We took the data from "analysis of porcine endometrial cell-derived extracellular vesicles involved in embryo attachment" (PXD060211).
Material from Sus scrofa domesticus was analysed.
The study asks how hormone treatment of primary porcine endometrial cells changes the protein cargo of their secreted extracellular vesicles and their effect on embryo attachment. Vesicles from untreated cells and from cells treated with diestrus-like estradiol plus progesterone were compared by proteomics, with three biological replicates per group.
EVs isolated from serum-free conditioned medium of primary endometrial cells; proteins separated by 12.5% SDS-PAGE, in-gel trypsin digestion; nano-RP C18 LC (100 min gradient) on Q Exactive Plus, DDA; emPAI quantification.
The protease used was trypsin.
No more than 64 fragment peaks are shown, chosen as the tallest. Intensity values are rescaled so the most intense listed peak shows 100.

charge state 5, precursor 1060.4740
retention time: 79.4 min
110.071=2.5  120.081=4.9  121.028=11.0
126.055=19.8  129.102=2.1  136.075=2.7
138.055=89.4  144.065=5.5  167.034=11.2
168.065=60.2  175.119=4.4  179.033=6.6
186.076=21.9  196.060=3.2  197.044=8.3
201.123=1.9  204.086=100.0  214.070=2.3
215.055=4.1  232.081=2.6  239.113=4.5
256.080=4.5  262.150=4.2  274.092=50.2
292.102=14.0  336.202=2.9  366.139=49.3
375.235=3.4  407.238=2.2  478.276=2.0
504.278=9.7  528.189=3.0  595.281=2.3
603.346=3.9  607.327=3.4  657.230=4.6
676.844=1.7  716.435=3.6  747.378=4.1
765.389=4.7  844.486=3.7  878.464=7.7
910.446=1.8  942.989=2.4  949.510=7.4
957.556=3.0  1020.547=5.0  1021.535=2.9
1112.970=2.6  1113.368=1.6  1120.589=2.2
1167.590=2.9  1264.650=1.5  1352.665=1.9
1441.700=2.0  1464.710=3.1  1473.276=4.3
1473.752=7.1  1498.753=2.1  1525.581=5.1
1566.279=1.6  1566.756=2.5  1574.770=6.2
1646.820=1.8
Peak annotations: nothing assigned
Peptide matches: none found
Measured neutral mass: 5297.334 Da